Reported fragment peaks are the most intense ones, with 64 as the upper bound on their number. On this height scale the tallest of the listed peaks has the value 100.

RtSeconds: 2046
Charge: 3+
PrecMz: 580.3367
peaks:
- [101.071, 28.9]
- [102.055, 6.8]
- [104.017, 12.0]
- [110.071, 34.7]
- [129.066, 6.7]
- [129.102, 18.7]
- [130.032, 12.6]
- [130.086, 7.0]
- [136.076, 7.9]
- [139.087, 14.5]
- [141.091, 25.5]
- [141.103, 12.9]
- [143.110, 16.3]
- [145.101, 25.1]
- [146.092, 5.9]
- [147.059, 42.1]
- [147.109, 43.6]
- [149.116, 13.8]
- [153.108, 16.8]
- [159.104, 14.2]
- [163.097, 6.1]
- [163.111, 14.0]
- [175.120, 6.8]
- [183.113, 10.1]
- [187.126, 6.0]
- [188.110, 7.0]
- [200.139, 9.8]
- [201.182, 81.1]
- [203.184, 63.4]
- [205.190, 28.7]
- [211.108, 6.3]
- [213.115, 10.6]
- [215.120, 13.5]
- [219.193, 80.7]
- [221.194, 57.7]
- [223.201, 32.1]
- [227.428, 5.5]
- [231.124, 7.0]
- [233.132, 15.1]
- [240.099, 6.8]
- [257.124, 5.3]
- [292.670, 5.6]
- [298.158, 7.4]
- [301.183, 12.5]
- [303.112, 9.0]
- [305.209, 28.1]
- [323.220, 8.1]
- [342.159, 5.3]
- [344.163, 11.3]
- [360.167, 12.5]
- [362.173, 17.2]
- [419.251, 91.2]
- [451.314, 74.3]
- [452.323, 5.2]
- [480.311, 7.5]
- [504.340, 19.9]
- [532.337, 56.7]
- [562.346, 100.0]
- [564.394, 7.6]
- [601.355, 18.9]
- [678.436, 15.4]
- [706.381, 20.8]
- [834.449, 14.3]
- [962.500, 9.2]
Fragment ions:
- 451.314: y1+ +K(itraq8)
- 564.394: y2+ +I
- 678.436: y3+ +N
- 419.251: b1+ +(itraq8)-N
- 532.337: b2+ +I
- 706.381: b3+ +C(pam)
- 834.449: b4+ +Q
- 962.500: b5+ +Q
- 504.340: a2+
- 101.071: imm. Q
- 305.209: tag ion
Matches:
  (itraq8)-NIC(pam)QQVNIK(itraq8) | 0.90
Modifications: an iTRAQ 8-plex tag on the N-terminus, propionamide on C3 and an iTRAQ 8-plex tag on K9
Elemental formula: C61[13C]14H131N21[15N]2O21S
Monoisotopic mass: 1738.0021 Da
Precursor error: -7.9 ppm
Bond coverage: 8 of 8
Protein: Eukaryotic translation initiation factor 3 subunit A (EIF3A, A0A452EWF9)
Protein's organism: Capra hircus
Measured neutral mass: 1737.988 Da
Stretches of unproven order: none

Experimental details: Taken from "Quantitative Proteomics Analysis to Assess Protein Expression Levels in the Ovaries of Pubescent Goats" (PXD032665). Material from Capra hircus was analysed. Protease for the digest: trypsin. The experiment used Q Exactive HF as its mass spectrometer.